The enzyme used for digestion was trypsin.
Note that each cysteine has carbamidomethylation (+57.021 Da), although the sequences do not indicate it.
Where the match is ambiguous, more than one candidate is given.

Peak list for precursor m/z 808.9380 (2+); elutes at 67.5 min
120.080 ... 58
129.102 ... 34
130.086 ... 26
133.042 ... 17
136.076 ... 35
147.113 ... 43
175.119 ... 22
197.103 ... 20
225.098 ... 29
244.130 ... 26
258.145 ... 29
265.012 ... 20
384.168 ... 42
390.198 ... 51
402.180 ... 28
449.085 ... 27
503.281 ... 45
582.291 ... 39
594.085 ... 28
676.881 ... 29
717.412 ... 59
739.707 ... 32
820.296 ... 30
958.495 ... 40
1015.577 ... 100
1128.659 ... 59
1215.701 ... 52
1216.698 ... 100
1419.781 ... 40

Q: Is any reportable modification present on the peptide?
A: No, none.

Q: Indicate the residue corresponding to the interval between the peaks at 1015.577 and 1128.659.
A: Subtraction gives 113.082, which matches the residue mass of leucine or isoleucine (L/I) (113.084).

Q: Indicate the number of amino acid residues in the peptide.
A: The peptide has 15 residues.

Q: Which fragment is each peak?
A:
m/z 147.113: y_1 +K
m/z 390.198: y_4 +GGE
m/z 503.281: y_5 +L
m/z 717.412: y_7 +TL
m/z 1015.577: y_10 +ANL
m/z 1128.659: y_11 +L
m/z 1215.701: y_12 +S
m/z 676.881: y_13²⁺ +H
m/z 402.180: b_3 +YTH
m/z 129.102: y_1-H2O
m/z 130.086: y_1-NH3
m/z 258.145: y_2-H2O
m/z 384.168: b_3-H2O
m/z 197.103: int HS-CO
m/z 225.098: int HS
m/z 136.076: imm Y

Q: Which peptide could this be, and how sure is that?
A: YTHSLANLTLLGGEK
Posterior probability: 0.99

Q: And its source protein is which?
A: DUF262 domain-containing protein (F7218_02765, A0A7K1NZI4, Helicobacter pylori), residues 513 to 527.

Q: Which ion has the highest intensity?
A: What appears at m/z 1015.577 is y_10, namely the last 10 residues (ANLTLLGGEK), charge 1+.

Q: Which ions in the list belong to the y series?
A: y1, y4, y5, y7, y10, y11, y12 and y13.

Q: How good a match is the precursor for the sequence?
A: The m/z should be 808.9358 in theory, so the error is +2.8 ppm.